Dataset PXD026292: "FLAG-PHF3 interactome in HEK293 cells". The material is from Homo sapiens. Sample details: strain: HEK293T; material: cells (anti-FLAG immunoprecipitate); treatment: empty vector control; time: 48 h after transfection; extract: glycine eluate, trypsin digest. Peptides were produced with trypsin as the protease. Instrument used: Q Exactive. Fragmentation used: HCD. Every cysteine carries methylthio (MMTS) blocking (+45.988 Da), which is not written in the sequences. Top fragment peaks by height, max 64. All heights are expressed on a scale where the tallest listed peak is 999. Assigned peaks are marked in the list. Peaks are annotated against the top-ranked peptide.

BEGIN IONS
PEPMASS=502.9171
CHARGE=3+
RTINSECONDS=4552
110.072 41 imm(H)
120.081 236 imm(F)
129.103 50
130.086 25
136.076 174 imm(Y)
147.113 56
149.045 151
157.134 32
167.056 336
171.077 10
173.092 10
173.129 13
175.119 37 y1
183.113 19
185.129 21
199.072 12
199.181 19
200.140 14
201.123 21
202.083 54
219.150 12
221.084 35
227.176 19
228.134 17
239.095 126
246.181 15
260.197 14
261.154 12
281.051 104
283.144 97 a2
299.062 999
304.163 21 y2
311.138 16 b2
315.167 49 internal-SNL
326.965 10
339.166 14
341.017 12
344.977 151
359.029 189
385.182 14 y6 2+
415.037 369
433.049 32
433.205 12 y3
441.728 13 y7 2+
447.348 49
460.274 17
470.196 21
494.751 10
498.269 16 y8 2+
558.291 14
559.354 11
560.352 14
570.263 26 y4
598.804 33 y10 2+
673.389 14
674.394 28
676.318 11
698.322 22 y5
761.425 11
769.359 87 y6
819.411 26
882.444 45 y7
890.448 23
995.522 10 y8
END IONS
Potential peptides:
  FYSNLIAQHEER [99%]
Molecular formula: C67H99N19O21 | Calculated monoisotopic mass: 1505.7263 Da | Mass error: +2.1 ppm | Explained intensity: 23% | Species: Homo sapiens | Order not shown by the fragments: F1-Y2, S3-N4